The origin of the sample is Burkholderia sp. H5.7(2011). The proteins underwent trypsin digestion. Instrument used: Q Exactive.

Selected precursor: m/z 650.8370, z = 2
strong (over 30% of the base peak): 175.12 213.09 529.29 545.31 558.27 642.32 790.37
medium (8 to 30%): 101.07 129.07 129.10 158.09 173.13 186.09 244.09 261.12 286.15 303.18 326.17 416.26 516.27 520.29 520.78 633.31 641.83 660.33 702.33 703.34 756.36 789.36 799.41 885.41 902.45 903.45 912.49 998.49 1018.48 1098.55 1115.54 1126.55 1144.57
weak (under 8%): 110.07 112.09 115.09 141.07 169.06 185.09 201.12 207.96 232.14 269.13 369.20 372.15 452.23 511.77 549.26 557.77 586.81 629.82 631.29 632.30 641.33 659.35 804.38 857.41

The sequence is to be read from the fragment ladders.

The precursor at m/z 650.8370, charge 2+, has a neutral mass of 1299.659 Da.

y series from the C-terminal end, starting value H2O + H+ (19.018):
y1 175.12: +156.10 = R
y2 303.18: +128.06 = Q
y3 416.26: +113.08 = L/I
y4 545.31: +129.05 = E
y5 660.33: +115.02 = D
MH+ exceeds the last y ion by 640.34, corresponding to unidentified residues

From a start of one proton (1.007), the b ions read from the N-terminal end:
b 129.07: +128.06 = tentatively Q, or A + G, order unknown
b 244.09: +115.02 = D
b 372.15: +128.06 = Q
b 641.33: +269.18 = tentatively L/I + R, order unknown
b 756.36: +115.03 = D
b 885.41: +129.05 = E
b 998.49: +113.08 = L/I
b 1126.55: +128.06 = Q
End of the b ladder to MH+ - H2O: 156.11 = R

What the steps support is {128.06}DQ{269.18}DELQR; they leave the rest open. Leu and Ile weigh the same, so both are written L.

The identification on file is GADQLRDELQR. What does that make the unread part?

The gap of 128.06 is GA, calculated 128.059.
The gap of 269.18 is LR, calculated 269.185.
Its calculated mass is 1299.653 Da, and the precursor gives 1299.659.

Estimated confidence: 99%
Fragment annotation:
101.07,a2
112.09,imm. R-NH3
129.07,b2
158.09,y1-NH3
175.12,y1
244.09,b3
286.15,y2-NH3
303.18,y2
372.15,b4
416.26,y3
520.29,y8-H2O²⁺
520.78,y8-NH3²⁺
529.29,y8²⁺
545.31,y4
586.81,y9²⁺
641.33,b6
641.83,precursor-H2O²⁺
642.32,precursor-NH3²⁺
660.33,y5
756.36,b7
799.41,y6-NH3
857.41,a8
885.41,b8
912.49,y7-NH3
998.49,b9
1098.55,a10
1126.55,b10
Further peaks fit a co-eluting peptide: ANPDLSADFHGR, 2+, precursor 650.31. Ions: b2 186.09, y2 232.14, y3 369.20, y4 516.27, y5 631.29, y6 702.33, y7 789.36, y8 902.45